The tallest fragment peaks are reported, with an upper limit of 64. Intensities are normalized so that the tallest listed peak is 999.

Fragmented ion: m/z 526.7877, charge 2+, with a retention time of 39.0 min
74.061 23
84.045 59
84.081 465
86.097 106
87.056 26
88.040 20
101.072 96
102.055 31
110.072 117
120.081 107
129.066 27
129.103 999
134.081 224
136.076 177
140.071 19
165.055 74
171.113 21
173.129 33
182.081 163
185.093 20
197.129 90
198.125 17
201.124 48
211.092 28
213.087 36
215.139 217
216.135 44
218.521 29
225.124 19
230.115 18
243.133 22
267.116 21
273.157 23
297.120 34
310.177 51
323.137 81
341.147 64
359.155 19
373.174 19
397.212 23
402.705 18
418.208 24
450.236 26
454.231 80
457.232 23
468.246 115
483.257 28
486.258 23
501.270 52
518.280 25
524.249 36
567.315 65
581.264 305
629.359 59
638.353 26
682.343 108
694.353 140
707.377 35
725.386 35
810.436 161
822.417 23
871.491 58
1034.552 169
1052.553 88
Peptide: EIKDIGSKY - 0.99
Modifications: none
Formula: C47H77N11O16
Explained intensity: 38%
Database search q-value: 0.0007
Protein: Reticulon-3 (RTN3, O95197)
Residues: 702-710
Taxon: Homo sapiens
Precursor neutral mass: 1051.561 Da
Fragment annotation: 84.081 is imm(K-NH3), 215.139 is a2+, 136.076 is imm(Y), 182.081 is y1+, 810.436 is y7+, 468.246 is b4-H2O+, 682.343 is y6+, 86.097 is imm(L/I), 454.231 is y4+, 567.315 is y5+, 84.045 is imm(E-H2O), 871.491 is b8+, 310.177 is y2+, 725.386 is b7-H2O+, 102.055 is a1+, 638.353 is b6-H2O+, 486.258 is b4+, 397.212 is y3+, 273.157 is GSK internal, 243.133 is b2+, 88.040 is imm(D), 225.124 is b2-H2O+, 373.174 is DIGS internal
Likely interfering peptide: ETQIGGERY [z=2] - 359.155 is b3+, 524.249 is y4+, 694.353 is y6+, 822.417 is y7+

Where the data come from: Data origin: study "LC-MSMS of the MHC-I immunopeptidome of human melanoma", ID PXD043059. Taxon: Homo sapiens. Recorded for this sample: extract: MHC class I immunoprecipitated peptides. Take into account that no protease digestion was applied to these peptides. Mass spectrometer: orbitrap.